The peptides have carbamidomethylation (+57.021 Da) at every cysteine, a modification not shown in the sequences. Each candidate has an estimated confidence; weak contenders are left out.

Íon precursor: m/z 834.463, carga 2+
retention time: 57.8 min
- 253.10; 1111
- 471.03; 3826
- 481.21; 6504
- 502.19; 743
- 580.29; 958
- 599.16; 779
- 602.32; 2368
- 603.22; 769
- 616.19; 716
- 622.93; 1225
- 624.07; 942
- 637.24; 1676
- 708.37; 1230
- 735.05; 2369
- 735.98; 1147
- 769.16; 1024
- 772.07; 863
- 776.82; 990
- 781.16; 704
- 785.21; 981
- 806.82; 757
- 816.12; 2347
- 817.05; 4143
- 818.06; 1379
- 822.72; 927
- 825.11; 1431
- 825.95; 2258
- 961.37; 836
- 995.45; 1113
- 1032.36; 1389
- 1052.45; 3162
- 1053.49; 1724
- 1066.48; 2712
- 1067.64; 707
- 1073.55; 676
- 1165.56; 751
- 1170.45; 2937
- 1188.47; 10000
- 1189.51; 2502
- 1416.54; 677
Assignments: y6 at 602.32; y9++ at 481.21; y10 at 1073.55; y11 at 1188.47; b7 at 708.37; b10 at 1066.48; y11-H2O at 1170.45; y6 isotope at 603.22; b10 isotope at 1067.64; y11 isotope at 1189.51
Peptide call: APIVVDLQTEPGLSTK
Confidence: 0.90
Alternative assignments: none
Chemical formula: C74H126N18O25
Share of listed intensity explained: 41%
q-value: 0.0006
Neutral mass: 1666.911 Da

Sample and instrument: Peptides were produced with trypsin as the protease. These are CID spectra. Low-resolution MS/MS; allow 0.5 m/z on fragment masses.